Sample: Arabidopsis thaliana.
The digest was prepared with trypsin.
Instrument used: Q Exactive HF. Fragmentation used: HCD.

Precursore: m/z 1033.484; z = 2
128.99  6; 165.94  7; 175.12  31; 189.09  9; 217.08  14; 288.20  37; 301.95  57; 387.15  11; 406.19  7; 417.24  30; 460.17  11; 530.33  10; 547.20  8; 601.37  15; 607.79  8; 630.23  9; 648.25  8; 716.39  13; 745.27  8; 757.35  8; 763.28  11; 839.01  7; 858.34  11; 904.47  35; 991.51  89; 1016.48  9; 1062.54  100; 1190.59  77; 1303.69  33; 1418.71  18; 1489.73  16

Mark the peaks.
175.12 (y1); 288.20 (y2); 417.24 (y3); 530.33 (y4); 601.37 (y5); 716.39 (y6); 904.47 (y8); 991.51 (y9); 1062.54 (y10); 1190.59 (y11); 1303.69 (y12); 1418.71 (y13); 1489.73 (y14); 217.08 (b2); 648.25 (b7); 763.28 (b8); 387.15 (b4-H2O); 630.23 (b7-H2O); 745.27 (b8-H2O); 858.34 (b9-H2O); 189.09 (a2)

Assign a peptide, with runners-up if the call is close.
SESTGDADLQASSTDALELR
Match confidence: high, 99%
Not ruled out: none

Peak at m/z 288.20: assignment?
Peak m/z 288.20 -> y2: the last 2 residues (LR), charge 1+.